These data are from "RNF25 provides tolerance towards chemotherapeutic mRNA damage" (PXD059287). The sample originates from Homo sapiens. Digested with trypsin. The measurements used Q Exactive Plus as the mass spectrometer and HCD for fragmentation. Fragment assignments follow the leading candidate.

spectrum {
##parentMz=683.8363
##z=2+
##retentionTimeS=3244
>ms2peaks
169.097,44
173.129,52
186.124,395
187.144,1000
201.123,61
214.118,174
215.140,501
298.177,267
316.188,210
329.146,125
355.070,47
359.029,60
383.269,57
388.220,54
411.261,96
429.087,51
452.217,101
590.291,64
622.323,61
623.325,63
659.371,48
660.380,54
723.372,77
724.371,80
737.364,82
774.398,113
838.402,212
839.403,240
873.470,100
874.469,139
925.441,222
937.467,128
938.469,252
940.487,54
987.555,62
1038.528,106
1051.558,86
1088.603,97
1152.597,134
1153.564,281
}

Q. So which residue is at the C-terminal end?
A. Arginine, i.e. R.

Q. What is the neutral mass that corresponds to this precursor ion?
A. With 1.00728 as the proton mass, (m/z − 1.00728) × 2 = 1365.658 Da.

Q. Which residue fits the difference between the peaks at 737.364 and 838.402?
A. Spacing 101.038 -> threonine (T), residue mass 101.048.

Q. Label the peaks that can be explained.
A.
mz,ion
186.124,a2
214.118,b2
329.146,b3
590.291,y4
737.364,y5
838.402,y6
925.441,y7
1038.528,y8
1153.564,y9

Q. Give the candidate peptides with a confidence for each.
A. NVDLSTFYQNR[+10.0083]
Estimated probability: 99%

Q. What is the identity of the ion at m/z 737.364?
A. The ion at m/z 737.364 is y5, corresponding to the last 5 residues (FYQNR), charge 1+.

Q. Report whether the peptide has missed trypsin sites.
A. Missed sites: 0.

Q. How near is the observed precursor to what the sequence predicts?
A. The expected m/z is 683.8349, making the error +2.0 ppm.